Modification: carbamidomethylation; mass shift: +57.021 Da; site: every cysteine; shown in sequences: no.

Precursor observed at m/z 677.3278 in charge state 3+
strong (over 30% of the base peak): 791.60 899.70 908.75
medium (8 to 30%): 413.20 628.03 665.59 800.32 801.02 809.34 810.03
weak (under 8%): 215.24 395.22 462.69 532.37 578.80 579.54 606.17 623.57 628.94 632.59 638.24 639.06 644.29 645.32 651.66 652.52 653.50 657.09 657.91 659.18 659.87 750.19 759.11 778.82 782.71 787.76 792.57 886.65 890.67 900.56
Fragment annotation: 215.24 = y2 +PV | 413.20 = y4 +PT | 800.32 = y8 | 638.24 = b5 | 759.11 = b14++ | 908.75 = b17++ +TPT | 395.22 = y4-H2O | 659.18 = b13-H3PO4++ | 899.70 = b17-H2O++ | 809.34 = b15++ or b16-H3PO4++
Suggested sequence: RVEPRSPS[+79.9663]PSGANTTPTPV
Probability correct: 45%
Alternatives: RVEPRS[+79.9663]PSPSGANTTPTPV (25%); RVEPRSPSPS[+79.9663]GANTTPTPV (15%)
The site of the modification is ambiguous.
Taxon: Arabidopsis thaliana
Neutral mass: 2028.962 Da

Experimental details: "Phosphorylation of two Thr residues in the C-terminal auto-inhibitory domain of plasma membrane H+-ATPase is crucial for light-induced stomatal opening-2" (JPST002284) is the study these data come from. Source species: Arabidopsis thaliana. Sample conditions: material: guard cell protoplasts; extract: phosphopeptide enrichment (HAMMOC titania). Protein digestion was performed with trypsin. Spectrometer: LTQ Orbitrap. Fragment m/z values are accurate only to about 0.5.